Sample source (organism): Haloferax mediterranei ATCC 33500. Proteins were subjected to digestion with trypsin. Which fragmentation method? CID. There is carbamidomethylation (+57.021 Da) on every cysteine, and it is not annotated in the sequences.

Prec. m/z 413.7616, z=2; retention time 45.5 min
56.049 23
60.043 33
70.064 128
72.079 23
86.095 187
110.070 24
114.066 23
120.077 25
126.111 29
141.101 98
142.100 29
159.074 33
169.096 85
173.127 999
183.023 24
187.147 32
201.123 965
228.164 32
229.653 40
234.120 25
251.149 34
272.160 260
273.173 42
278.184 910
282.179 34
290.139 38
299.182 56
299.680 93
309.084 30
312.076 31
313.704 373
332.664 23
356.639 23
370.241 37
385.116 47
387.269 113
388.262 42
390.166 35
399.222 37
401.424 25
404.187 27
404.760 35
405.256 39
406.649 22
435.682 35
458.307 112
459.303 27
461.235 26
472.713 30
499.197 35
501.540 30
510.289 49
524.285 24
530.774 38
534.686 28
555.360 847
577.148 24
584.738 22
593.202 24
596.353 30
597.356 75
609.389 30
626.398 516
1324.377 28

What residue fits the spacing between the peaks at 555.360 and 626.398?
That is a gap of 71.038, so it matches alanine (A) (residue mass 71.037).

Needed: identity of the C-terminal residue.
R, that is, arginine.

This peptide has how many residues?
Its length is 8 residues.

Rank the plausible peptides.
SLAPALVR (confidence 0.98)

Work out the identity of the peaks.
387.269 (y3) | 458.307 (y4) | 555.360 (y5) | 278.184 (y5++) | 626.398 (y6) | 313.704 (y6++) | 370.241 (y7++) | 201.123 (b2) | 272.160 (b3) | 173.127 (a2) | 404.760 (precursor-H2O++) | 141.101 (int(AP-CO)) | 169.096 (int(AP)) | 282.179 (int(LAP)) | 60.043 (S immonium) | 70.064 (P immonium) | 72.079 (V immonium) | 86.095 (L/I immonium)

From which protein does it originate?
Dimethylsulfoxide reductase (dmsA, I3R6N8), residues 314 to 321 (shared; other genes: 1).